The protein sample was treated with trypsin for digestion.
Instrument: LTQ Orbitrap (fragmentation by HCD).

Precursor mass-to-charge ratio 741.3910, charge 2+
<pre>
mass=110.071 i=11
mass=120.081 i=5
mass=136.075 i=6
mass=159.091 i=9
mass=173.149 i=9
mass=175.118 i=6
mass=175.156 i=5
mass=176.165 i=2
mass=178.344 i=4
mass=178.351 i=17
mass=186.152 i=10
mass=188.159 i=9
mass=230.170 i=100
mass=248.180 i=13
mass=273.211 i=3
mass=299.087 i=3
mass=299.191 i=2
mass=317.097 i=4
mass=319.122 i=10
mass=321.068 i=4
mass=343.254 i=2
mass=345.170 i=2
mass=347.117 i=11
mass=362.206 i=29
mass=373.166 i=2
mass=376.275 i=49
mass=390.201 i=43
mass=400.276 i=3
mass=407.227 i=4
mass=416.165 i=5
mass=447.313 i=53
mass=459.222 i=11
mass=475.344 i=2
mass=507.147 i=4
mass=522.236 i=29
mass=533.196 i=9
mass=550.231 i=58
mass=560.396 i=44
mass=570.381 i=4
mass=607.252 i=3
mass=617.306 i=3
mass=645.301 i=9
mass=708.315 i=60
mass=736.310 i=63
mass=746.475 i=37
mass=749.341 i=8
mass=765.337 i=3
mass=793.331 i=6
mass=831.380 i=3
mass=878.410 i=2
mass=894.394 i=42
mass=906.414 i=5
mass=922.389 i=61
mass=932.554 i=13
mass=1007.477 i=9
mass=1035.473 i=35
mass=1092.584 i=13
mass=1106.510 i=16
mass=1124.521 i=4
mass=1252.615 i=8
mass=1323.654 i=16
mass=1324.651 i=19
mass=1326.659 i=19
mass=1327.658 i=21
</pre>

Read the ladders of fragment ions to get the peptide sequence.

The precursor at m/z 741.3910 with charge 2+ has a neutral mass of 1480.767 Da.

The y ladder begins at 19.018 (water plus a proton) and is read from the C-terminus:
y1 376.275: +357.257 = K(+229.16)
y2 447.313: +71.038 = A
y3 560.396: +113.083 = L/I
y4 746.475: +186.079 = W
y5 932.554: +186.079 = W
y6 1092.584: +160.030 = C(+57.02)
Remaining mass between the last y ion and MH+: 389.19 = C(+57.02) with the terminal +229.16

b series from the N-terminal end, starting value H+ (1.007):
b1 390.201: +389.194 = C(+57.02) with the terminal +229.16
b2 550.231: +160.030 = C(+57.02)
b3 736.310: +186.079 = W
b4 922.389: +186.079 = W
b5 1035.473: +113.084 = L/I
b6 1106.510: +71.037 = A
How far from the last b ion to MH+ minus water? 357.25 = K(+229.16)

Assigned peptide (tmt)-C(cam)C(cam)WWLAK(tmt), theoretical mass 1480.772 Da. These steps cannot tell L from I.

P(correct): 99%
Assignments:
159.091 imm W
230.170 whole tag
319.122 int. C(cam)W-CO
345.170 int. WW-CO
347.117 int. C(cam)W
362.206 a1
373.166 int. WW
376.275 y1
390.201 b1
447.313 y2
522.236 a2
533.196 int. C(cam)WW
550.231 b2
560.396 y3
708.315 a3
736.310 b3
746.475 y4
894.394 a4
922.389 b4
932.554 y5
1007.477 a5
1035.473 b5
1092.584 y6
1106.510 b6